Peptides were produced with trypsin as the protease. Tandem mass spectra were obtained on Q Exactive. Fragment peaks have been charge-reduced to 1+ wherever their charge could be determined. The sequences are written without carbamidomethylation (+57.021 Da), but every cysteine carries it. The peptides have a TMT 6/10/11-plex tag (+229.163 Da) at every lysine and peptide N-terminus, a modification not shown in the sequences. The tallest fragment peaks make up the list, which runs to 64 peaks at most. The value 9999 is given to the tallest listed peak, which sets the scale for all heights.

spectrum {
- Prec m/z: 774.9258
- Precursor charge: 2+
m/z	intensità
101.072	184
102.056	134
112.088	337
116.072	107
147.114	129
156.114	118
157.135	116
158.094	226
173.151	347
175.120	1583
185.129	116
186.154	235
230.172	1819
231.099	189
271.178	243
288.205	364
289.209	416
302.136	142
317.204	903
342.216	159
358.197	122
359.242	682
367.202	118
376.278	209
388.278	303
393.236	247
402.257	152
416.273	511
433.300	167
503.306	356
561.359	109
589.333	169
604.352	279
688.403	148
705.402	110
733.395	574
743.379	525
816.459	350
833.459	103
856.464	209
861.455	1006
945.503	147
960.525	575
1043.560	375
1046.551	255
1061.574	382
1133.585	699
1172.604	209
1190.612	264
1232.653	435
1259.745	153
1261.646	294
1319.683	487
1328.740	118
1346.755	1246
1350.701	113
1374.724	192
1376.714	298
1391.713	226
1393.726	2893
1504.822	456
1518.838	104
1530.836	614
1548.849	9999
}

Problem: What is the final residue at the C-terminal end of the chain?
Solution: The residue is arginine (R).

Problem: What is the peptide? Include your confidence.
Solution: SVSTEQVTEALR (prob. 99%)

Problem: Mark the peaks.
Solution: 101.072 imm(Q), 102.056 imm(E), 112.088 imm(R-NH3), 158.094 y1-NH3, 175.120 y1, 230.172 tag ion, 271.178 y2-NH3, 288.205 y2, 289.209 a1, 302.136 internal TEA, 317.204 b1, 342.216 y3-NH3, 359.242 y3, 388.278 a2, 416.273 b2, 503.306 b3, 589.333 y5, 604.352 b4, 688.403 y6, 705.402 a5, 733.395 b5, 816.459 y7, 833.459 a6, 861.455 b6, 945.503 y8, 960.525 b7, 1043.560 b8-H2O, 1046.551 y9, 1061.574 b8, 1133.585 y10, 1172.604 b9-H2O, 1190.612 b9, 1232.653 y11, 1261.646 b10, 1548.849 precursor

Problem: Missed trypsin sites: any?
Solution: Zero missed sites.

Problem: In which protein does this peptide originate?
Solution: Iron-sulfur cluster carrier protein (mrp, Q0K7K2), residues 2 to 13; the same sequence is also encoded elsewhere (other genes: 1).

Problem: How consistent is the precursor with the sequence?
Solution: That is an error of +0.8 ppm, since the calculated m/z is 774.9252.

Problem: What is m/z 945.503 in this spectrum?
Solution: The annotation at m/z 945.503 is y8, which stands for the last 8 residues (EQVTEALR), charge 1+.